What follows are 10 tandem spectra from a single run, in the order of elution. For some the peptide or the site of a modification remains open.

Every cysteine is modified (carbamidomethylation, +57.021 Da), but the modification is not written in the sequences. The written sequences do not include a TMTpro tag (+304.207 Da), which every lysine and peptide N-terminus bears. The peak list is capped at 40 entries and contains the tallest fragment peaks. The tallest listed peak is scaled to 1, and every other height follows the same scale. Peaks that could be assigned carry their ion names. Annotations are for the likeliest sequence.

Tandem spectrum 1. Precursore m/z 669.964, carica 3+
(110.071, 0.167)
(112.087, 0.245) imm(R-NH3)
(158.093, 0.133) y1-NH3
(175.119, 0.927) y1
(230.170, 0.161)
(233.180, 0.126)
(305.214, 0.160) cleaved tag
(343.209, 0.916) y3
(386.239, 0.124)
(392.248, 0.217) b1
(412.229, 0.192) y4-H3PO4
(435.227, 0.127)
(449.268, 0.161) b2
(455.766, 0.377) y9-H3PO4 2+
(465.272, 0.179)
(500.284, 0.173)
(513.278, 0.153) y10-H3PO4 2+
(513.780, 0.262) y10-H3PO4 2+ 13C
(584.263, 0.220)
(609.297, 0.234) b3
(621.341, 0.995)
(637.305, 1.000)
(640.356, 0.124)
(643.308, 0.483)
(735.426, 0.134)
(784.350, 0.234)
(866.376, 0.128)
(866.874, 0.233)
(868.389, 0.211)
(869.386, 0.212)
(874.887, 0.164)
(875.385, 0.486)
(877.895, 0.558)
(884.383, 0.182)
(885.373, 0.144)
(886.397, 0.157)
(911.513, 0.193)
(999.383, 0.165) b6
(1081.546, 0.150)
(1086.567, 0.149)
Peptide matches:
1. SGCCDDSALARS[Phospho]PAR as its M+1 isotope (90%)
2. SGCCDDS[Phospho]ALARSPAR as its M+1 isotope (5%)
The site of the modification is ambiguous.

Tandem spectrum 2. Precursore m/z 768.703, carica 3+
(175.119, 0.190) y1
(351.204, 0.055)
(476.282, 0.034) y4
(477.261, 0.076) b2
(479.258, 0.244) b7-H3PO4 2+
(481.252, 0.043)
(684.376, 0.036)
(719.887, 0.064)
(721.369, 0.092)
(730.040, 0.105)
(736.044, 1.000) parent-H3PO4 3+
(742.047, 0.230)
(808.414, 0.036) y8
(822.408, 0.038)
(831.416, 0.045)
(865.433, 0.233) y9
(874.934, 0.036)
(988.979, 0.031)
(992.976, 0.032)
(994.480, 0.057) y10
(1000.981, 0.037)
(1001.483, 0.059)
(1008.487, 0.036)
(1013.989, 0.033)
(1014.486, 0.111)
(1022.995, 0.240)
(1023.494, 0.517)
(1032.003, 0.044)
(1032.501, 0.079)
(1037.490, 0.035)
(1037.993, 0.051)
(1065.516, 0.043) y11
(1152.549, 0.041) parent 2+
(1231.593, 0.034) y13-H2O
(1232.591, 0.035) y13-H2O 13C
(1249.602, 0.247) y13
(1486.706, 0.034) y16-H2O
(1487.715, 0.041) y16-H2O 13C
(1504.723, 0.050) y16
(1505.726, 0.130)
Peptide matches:
1. GN[Deamidated]S[Phospho]RPGTPSAEGGSTSSTLR (70%)
2. GNS[Phospho]RPGTPSAEGGSTSSTLR as its M+1 isotope (15%)
The extra dalton could be deamidation or an isotope peak.

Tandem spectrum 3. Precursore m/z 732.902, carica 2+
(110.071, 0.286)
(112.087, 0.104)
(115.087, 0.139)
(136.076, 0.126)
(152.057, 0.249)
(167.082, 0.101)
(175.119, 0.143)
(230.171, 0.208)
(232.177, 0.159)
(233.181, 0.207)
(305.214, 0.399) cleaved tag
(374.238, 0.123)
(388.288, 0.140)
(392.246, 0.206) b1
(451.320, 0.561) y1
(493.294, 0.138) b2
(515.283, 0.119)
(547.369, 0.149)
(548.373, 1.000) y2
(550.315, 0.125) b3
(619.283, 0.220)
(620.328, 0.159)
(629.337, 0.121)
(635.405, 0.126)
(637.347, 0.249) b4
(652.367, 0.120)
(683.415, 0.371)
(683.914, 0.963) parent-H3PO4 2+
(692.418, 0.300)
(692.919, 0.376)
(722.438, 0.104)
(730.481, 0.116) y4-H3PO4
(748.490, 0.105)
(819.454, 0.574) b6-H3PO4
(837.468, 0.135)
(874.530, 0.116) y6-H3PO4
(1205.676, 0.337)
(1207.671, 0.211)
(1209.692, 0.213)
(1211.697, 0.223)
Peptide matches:
1. STGSLS[Phospho]PK (70%)
2. STGS[Phospho]LSPK (30%)
The site of the modification is ambiguous.

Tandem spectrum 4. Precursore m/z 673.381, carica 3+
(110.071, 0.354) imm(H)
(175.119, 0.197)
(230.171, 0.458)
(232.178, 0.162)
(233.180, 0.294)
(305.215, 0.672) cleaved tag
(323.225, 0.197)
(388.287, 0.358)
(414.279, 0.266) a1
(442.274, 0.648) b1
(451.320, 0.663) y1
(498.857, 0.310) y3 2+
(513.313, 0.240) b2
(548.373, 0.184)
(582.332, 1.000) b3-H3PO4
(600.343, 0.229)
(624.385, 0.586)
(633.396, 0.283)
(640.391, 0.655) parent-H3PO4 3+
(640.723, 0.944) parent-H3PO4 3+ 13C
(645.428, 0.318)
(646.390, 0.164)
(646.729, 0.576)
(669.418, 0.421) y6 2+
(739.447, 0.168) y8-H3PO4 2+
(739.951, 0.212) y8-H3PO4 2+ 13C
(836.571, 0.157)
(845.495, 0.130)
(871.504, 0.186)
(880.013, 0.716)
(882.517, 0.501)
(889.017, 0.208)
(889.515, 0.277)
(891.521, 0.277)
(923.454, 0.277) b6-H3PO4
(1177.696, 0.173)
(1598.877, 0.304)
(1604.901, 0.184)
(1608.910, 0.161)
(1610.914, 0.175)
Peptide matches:
1. HAS[Phospho]PEDIKK as its M+1 isotope (99%)

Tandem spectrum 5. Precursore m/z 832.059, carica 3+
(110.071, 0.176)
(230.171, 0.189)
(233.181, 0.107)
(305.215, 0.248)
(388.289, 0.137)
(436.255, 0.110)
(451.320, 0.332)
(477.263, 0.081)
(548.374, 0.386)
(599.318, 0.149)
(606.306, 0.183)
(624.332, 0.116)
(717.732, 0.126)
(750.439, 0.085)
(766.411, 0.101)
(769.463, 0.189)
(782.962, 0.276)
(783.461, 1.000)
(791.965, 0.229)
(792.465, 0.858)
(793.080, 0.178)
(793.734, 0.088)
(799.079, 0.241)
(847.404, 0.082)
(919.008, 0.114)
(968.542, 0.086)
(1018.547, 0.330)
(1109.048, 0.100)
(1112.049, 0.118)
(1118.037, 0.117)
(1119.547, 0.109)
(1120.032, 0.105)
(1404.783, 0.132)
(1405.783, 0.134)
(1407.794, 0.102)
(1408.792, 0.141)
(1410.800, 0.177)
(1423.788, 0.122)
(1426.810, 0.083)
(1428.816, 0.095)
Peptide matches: no confident match

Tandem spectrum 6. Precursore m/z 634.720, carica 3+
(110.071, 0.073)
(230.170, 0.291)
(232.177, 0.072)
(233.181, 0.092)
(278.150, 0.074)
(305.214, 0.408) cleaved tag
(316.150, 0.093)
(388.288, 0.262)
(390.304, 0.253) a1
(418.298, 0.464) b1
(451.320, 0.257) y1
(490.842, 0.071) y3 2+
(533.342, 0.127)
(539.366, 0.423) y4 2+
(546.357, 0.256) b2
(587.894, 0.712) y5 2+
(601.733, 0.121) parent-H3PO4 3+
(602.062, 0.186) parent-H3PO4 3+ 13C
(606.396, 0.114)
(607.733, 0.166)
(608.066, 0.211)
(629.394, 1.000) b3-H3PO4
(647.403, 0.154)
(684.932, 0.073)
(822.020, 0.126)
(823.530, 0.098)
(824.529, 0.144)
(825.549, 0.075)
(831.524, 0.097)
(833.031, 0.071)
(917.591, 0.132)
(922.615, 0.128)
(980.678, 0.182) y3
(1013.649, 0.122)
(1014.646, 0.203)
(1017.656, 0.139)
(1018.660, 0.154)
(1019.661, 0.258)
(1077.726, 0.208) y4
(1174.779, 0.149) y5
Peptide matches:
1. IQT[Phospho]PPPKK as its M+1 isotope (99%)

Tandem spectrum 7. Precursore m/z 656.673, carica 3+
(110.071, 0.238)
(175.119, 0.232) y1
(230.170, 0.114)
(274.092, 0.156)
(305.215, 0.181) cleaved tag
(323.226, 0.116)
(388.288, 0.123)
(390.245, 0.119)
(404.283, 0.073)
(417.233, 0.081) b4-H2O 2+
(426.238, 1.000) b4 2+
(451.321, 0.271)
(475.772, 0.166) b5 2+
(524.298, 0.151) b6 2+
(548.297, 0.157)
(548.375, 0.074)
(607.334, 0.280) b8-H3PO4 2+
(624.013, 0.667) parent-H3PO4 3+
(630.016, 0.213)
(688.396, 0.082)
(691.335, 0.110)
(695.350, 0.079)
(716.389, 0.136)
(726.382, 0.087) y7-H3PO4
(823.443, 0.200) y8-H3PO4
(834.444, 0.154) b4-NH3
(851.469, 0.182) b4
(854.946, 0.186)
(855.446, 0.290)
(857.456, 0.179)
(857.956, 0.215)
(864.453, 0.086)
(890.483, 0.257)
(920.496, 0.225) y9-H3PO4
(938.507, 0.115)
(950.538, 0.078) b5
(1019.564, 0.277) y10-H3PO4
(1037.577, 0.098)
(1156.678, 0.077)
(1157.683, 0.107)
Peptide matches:
1. FRQDVPPS[Phospho]PSQVAR (80%)
2. FRQDVPPSPS[Phospho]QVAR (10%)
The site of the modification is ambiguous.

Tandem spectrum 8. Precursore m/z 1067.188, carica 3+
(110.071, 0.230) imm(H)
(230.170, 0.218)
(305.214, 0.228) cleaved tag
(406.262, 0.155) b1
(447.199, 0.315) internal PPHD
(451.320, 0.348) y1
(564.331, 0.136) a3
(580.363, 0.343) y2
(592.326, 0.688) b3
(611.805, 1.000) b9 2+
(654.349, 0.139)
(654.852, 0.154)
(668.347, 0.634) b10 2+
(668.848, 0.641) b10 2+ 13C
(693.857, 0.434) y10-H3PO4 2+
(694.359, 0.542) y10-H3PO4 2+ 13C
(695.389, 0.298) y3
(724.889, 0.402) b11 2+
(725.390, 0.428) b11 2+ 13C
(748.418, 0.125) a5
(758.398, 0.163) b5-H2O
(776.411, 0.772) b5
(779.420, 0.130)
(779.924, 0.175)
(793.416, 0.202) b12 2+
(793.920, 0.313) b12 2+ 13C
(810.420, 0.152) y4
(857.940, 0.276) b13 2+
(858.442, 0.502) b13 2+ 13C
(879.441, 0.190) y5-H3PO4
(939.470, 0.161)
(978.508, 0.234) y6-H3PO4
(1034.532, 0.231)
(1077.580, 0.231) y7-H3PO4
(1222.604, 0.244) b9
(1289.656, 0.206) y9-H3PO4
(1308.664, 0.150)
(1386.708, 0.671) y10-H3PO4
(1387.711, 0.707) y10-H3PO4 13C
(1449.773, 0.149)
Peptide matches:
1. TGEPSPPHDILHEPPDVVS[Phospho]DDEK as its M+1 isotope (99%)

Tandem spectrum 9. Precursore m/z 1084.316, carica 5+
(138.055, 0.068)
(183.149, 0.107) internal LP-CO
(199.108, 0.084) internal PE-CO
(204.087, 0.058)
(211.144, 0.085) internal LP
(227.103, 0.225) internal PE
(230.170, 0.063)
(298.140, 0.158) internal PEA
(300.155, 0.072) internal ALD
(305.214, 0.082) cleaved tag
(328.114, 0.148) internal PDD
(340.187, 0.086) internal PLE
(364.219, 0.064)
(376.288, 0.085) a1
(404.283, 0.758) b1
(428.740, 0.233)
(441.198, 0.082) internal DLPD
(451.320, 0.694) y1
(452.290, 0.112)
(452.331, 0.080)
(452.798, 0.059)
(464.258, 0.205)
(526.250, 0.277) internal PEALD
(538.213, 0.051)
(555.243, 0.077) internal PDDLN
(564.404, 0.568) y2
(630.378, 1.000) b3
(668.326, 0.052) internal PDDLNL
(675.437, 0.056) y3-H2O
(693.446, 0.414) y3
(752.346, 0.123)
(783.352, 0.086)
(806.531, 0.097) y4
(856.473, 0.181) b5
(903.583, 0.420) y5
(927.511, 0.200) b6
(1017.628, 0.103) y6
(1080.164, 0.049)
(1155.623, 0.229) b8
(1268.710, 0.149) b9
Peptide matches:
1. VPEPEALDLPDDLNLDS[Phospho]EDKNGGEDTDNEEGEEENPLEIK as its M+2 isotope (35%)
2. VPEPEALDLPDDLNLDS[Phospho]EDKN[Deamidated]GGEDTDNEEGEEENPLEIK as its M+1 isotope (25%)
3. VPEPEALDLPDDLNLDSEDKNGGEDT[Phospho]DNEEGEEENPLEIK as its M+2 isotope (15%)
4. VPEPEALDLPDDLNLDS[Phospho]EDKNGGEDTDN[Deamidated]EEGEEENPLEIK as its M+1 isotope (5%)

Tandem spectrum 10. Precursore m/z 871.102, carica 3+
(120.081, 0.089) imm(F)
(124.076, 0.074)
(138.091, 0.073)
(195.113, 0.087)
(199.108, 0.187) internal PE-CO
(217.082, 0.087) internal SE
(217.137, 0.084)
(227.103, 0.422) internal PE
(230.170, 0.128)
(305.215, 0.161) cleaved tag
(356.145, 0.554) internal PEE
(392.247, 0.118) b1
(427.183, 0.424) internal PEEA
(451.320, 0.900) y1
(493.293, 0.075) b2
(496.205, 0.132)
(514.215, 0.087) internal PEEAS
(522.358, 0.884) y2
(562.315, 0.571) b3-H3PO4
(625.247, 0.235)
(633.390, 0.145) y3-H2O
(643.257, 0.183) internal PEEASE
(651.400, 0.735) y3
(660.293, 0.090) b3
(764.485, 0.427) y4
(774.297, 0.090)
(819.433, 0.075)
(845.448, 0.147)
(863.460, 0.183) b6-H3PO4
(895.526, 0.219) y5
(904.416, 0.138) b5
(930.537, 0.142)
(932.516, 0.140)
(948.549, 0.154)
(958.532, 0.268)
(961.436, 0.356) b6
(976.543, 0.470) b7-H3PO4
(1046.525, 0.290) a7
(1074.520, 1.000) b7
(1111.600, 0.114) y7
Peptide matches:
1. STS[Phospho]PFGIPEEASEMLEAK (98%)

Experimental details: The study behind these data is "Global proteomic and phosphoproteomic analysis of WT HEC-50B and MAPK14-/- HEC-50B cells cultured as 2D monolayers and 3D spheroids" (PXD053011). Sample organism: Homo sapiens. Proteolysis was carried out with trypsin. The instrument in this experiment was Orbitrap Exploris 480; ions were fragmented by HCD.